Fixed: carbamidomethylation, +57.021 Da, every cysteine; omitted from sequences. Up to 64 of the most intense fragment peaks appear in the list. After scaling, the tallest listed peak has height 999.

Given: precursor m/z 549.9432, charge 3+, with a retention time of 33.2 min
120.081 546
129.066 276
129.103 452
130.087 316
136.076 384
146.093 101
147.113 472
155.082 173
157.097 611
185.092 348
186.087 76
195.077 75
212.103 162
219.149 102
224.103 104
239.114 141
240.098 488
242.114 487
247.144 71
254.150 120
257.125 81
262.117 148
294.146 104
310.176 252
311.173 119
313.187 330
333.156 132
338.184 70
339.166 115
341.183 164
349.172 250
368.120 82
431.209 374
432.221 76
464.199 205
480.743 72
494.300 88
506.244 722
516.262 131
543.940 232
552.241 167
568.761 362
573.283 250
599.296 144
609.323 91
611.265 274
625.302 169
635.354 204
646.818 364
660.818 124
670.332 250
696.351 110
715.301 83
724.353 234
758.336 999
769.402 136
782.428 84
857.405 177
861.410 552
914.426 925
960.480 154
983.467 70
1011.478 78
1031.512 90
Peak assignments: 861.410 is y7; 120.081 is immonium F; 240.098 is b2-NH3; 147.113 is y1; 129.103 is y1-H2O; 136.076 is immonium Y; 431.209 is y7++; 646.818 is y11++; 568.761 is b10-H2O++; 130.087 is y1-NH3; 310.176 is y2; 670.332 is b6-H2O; 573.283 is y10++; 724.353 is y6; 543.940 is prec-H2O+++; 625.302 is b11-H2O++; 960.480 is y8; 262.117 is int. FN; 599.296 is b5-H2O; 239.114 is b2-H2O; 769.402 is b7-H2O; 333.156 is int. FNA; 516.262 is y9++; 660.818 is b12-H2O++; 339.166 is b3-NH3; 696.351 is y12++; 219.149 is int. VF-CO; 609.323 is y5; 1031.512 is y9; 494.300 is y4; 368.120 is int. HDD; 257.125 is b2; 432.221 is int. VFNA; 186.087 is int. NA; 480.743 is y8++; 247.144 is int. VF; 338.184 is b3-H2O
Rank 1: QQVFNAVHDDLAYK
Estimated confidence: 99%
Alternative assignments: n/a
Chemical formula: C74H110N20O23; Precursor mass error: +1.5 ppm; Bonds covered: 11 of 13; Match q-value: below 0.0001; Species: Photorhabdus laumondii; Observed mass: 1646.808 Da; Residues the ladder does not order: L11-A12
Further peaks fit a co-eluting peptide: SPGVFFDSDK [z=2] - 185.092 is b2; 242.114 is b3; 341.183 is b4; 349.172 is y3; 464.199 is y4; 611.265 is y5; 758.336 is y6; 857.405 is y7; 914.426 is y8; 1011.478 is y9

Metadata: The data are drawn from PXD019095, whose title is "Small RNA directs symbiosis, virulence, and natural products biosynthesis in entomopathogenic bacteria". The sample originates from Photorhabdus laumondii. The proteins had been digested by trypsin. Measured on Q Exactive.